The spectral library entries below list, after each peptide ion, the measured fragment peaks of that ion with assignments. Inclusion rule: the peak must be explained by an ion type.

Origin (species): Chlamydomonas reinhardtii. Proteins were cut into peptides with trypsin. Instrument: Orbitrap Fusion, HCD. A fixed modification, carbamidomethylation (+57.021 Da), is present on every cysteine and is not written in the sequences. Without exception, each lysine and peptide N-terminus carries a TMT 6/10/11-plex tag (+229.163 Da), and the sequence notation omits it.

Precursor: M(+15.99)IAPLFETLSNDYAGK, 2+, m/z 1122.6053
230.171	108	cleaved tag
376.277	34	y(1)
377.205	84	b(1)
426.293	59	b(2)-CH4SO
433.298	69	y(2)
462.297	25	a(2)
490.292	43	b(2)
497.330	154	b(3)-CH4SO
504.336	58	y(3)
561.328	84	b(3)
667.401	123	y(4)
707.464	45	b(5)-CH4SO
771.453	29	b(5)
782.435	27	y(5)
842.443	24	y(13)++
854.534	25	b(6)-CH4SO
896.469	53	y(6)
918.540	24	b(6)
983.487	95	y(7)
1090.606	999	p-CH4SO++
1096.575	58	y(8)
1114.096	27	p-NH3++
1197.649	75	y(9)
1308.674	24	y(10)-H2O
1326.666	36	y(10)
1513.818	51	b(12)-CH4SO
1683.881	95	y(13)
Conf.: 99%

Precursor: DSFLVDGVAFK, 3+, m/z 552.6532
120.081	91	Imm-F
143.118	12	int. VA-CO
145.059	11	int. DG-CO
157.096	23	int. GV
171.112	11	int. VA
173.055	25	int. DG
191.118	43	int. AF-CO
215.103	83	int. VD
219.112	13	int. AF
230.170	76	cleaved tag
262.176	39	y(2)++
272.124	94	int. VDG
328.187	25	int. LVD
345.197	17	b(1)
359.252	13	y(1)-NH3
376.276	470	y(1)
432.229	39	b(2)
523.345	786	y(2)
561.288	11	b(3)-H2O
579.299	406	b(3)
594.382	999	y(3)
664.388	82	a(4)
692.383	881	b(4)
750.475	92	y(5)
763.456	22	a(5)
791.452	216	b(5)
865.500	136	y(6)
906.479	197	b(6)
935.500	12	a(7)
963.500	869	b(7)
1034.571	21	a(8)
1062.568	56	b(8)
1133.606	25	b(9)
Conf.: 99%

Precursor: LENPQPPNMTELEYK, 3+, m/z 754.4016
226.119	48	int. PQ
230.170	241	cleaved tag
309.154	101	int. PPN
315.258	98	a(1)
343.254	316	b(1)
376.275	199	y(1)
440.197	58	int. PPNM
472.300	106	b(2)
539.341	285	y(2)
541.243	32	int. PPNMT
558.348	44	a(3)
569.315	27	b(3)-NH3
586.340	453	b(3)
650.371	29	y(3)-H2O
668.383	225	y(3)
677.348	42	y(9)++
683.389	67	b(4)
716.876	34	y(10)-H2O++
717.363	66	y(10)-NH3++
725.878	586	y(10)++
781.468	203	y(4)
783.462	266	a(5)
811.453	999	b(5)
910.513	138	y(5)
1011.560	139	y(6)
1119.585	43	b(8)
1142.583	39	y(7)
1256.640	38	y(8)
1351.678	57	b(10)
1353.675	142	y(9)
1450.747	78	y(10)
Conf.: 99%

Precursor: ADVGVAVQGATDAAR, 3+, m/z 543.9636
158.093	56	y(1)-NH3
175.119	201	y(1)
228.134	56	int. GVA
230.170	281	cleaved tag
317.192	161	y(3)
386.192	91	y(8)-H2O++
432.222	54	y(4)
515.311	77	b(3)
533.269	110	y(5)
572.324	502	b(4)
604.302	76	y(6)
643.397	97	a(5)
661.327	803	y(7)
671.393	698	b(5)
742.433	999	b(6)
772.355	239	y(8)-NH3
789.389	436	y(8)
841.507	193	b(7)
888.463	106	y(9)
959.498	55	y(10)
Conf.: 99%